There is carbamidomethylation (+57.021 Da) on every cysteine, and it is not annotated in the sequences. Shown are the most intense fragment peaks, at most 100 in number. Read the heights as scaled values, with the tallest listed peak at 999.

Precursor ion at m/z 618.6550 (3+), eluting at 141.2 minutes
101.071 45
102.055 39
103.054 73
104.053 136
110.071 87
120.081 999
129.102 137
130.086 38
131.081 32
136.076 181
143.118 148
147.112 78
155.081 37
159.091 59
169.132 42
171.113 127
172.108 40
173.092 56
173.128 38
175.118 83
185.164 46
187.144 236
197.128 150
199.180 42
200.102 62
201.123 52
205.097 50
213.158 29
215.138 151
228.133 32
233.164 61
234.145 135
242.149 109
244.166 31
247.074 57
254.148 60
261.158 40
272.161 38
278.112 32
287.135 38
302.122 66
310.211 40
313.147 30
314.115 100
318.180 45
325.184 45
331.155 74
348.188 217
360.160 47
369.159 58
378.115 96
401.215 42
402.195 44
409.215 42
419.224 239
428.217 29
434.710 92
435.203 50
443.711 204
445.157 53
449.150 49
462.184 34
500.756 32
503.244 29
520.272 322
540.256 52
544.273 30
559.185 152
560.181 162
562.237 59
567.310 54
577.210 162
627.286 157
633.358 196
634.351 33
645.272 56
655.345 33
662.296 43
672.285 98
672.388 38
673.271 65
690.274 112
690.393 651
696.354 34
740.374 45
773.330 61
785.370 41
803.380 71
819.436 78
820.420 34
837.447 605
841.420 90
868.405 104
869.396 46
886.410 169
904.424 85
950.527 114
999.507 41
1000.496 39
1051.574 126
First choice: QAMMDIITLFGLTANSK, near certain
Monoisotopic mass: 1852.9427 Da; Intensity explained: 63%; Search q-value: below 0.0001; From protein: Carnitine O-palmitoyltransferase 1, liver isoform (Cpt1a, P97742); Location: 756-772; Protein's organism: Mus musculus; Measured neutral mass: 1852.943 Da; Residues whose order the peaks leave open: Q1-A2, F10-G11
Matched peaks:
immonium F 120.081
y8 837.447
y5 520.272
y4 419.224
int IT-CO 187.144
y3 348.188
y6 633.358
b8-H2O 886.410
b5 577.210
b5-NH3 560.181
int IT 215.138
int IT-H2O 197.128
int GL-CO 143.118
y1-H2O 129.102
immonium M 104.053
y2 234.145
int GL 171.113
y10 1051.574
y9 950.527
b3-NH3 314.115
b6-H2O 672.285
int MMD 378.115
b8 904.424
y1 147.112
y8-H2O 819.436
b7 803.380
b6-NH3 673.271
b2 200.102
int LF-CO 233.164
int GLT-H2O 254.148
int MD 247.074
int TA 173.092
b4-NH3 445.157
int FG 205.097
int AMMD 449.150
int MDI 360.160
a1 101.071
int LFG 318.180
y4-NH3 402.195
y4-H2O 401.215
b7-H2O 785.370
b9-H2O 999.507
int LF 261.158
a2 172.108
int TAN 287.135
int GLT 272.161
y1-NH3 130.086
int TA-H2O 155.081
b4 462.184
y8-NH3 820.420
y5-NH3 503.244

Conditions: In terms of species, the sample is from Mus musculus. The sample: genotype: wild type; material: lung; extract: integral membrane fraction (carbonate-extracted); time: adult. The digestion used trypsin.